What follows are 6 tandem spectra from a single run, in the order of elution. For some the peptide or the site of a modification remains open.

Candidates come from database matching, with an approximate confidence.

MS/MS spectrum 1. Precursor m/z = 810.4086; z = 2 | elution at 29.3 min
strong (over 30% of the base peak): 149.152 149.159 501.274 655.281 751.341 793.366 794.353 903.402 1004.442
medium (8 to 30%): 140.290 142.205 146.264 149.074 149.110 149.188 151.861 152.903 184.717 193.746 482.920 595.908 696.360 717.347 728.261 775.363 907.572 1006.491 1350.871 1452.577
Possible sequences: unidentified
Measured neutral mass: 1618.803 Da

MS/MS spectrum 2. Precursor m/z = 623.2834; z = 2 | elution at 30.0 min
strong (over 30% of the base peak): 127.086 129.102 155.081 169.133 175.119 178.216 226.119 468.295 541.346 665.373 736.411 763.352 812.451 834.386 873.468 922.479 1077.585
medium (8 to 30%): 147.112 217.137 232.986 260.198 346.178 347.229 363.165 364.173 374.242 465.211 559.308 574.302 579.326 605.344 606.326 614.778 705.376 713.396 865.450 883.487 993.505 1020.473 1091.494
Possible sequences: not identified
Measured neutral mass: 1244.552 Da

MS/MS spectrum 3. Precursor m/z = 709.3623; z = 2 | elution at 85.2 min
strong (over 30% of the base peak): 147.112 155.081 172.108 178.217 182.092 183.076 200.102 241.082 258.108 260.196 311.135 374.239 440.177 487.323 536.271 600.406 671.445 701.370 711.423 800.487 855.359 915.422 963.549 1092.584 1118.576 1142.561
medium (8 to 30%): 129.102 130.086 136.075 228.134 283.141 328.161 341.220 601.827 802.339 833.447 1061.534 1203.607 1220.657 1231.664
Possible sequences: no reliable match
Measured neutral mass: 1416.710 Da

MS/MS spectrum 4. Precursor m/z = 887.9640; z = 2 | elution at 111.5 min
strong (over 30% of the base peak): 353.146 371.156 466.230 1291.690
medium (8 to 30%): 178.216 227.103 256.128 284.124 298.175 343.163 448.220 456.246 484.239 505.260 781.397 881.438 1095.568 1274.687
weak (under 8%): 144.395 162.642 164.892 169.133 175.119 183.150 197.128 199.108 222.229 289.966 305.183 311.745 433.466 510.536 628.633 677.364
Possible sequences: unknown
Measured neutral mass: 1773.913 Da

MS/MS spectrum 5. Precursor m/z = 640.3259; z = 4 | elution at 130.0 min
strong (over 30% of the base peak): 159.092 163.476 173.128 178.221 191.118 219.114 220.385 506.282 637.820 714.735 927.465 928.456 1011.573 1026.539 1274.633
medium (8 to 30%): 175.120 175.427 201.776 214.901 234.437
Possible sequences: none found
Measured neutral mass: 2557.274 Da

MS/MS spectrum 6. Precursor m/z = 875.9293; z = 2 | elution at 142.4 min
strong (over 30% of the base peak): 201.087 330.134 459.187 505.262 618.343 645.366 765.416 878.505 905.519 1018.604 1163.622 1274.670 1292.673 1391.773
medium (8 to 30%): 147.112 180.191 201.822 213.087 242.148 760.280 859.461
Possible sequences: unknown
Measured neutral mass: 1749.844 Da

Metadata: The sample analysed here came from Homo sapiens. Experimental condition: material: retinal pigment epithelium, organelle-enriched fraction; clinical group: early AMD (Minnesota Grading System stage 2). Enzyme: trypsin. The experiment used Orbitrap Fusion Lumos as its mass spectrometer.